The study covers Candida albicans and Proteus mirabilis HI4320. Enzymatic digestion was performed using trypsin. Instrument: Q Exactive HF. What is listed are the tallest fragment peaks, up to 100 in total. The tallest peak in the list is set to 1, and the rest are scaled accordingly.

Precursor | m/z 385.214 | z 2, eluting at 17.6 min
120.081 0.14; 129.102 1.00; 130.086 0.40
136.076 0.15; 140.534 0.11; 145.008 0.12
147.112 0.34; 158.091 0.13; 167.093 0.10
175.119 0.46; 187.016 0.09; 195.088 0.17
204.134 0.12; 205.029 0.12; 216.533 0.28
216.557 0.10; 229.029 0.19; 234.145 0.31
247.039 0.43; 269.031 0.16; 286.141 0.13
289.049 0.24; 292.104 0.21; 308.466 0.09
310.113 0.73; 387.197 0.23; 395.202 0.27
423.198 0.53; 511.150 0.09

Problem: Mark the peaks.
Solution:
129.102 → y1-H2O
130.086 → y1-NH3
147.112 → y1
167.093 → a2
195.088 → b2
234.145 → y2
286.141 → int GDL
292.104 → b3-H2O
310.113 → b3
395.202 → a4
423.198 → b4

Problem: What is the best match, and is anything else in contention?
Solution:
1) HGDLISK: secure, 98%

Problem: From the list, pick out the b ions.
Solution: b2, b3 and b4.